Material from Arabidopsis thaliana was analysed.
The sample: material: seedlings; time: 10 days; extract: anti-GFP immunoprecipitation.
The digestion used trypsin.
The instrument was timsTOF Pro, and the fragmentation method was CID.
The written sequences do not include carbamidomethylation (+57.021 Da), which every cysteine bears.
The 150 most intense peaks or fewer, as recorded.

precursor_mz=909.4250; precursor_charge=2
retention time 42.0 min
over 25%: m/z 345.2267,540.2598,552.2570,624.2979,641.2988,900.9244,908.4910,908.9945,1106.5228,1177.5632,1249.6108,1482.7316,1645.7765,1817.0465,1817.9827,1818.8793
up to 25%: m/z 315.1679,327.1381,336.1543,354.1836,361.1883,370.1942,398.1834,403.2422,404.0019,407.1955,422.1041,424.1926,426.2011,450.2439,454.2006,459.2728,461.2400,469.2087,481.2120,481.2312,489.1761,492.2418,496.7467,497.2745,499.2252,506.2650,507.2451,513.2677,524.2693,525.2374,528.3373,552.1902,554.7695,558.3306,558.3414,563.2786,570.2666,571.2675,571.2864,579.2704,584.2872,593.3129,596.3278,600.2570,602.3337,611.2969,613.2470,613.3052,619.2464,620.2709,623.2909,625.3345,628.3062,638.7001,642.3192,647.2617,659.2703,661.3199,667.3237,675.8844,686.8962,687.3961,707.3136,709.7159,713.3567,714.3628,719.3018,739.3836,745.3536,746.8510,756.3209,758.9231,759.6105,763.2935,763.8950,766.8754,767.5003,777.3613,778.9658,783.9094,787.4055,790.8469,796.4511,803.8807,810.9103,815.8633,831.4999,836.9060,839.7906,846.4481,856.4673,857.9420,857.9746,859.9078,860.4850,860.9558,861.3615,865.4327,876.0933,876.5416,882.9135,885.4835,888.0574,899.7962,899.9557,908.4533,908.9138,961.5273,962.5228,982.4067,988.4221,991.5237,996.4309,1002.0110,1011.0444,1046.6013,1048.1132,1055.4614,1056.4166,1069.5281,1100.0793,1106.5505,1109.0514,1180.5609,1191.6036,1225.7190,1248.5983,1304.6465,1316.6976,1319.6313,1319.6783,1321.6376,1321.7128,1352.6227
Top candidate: TAYYAAADCCLVNAVR (prob. 0.99)
Mods: only the fixed ones
Formula: C77H120N22O25S2
Calculated mass: 1816.8236 Da
Error: +6.5 ppm
Share of listed intensity explained: 22%
Bonds covered: 9 of 15
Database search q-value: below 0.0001
Measured neutral mass: 1816.835 Da
Order taken from the database: T1-A2, D8-L11, A14-R16
Peak assignments: b3 336.15 | y3 345.23 | y4 459.27 | b4-H2O 481.21 | b4 499.23 | b5-H2O 552.26 | y5 558.34 | b5 570.27 | b5+i 571.27 | a6 613.31 | b6-H2O 623.29 | b6 641.30 | parent-NH3²⁺ 900.92 | y9 1106.52 | y10 1177.56 | y11 1248.60 | y12 1319.63 | y14 1645.78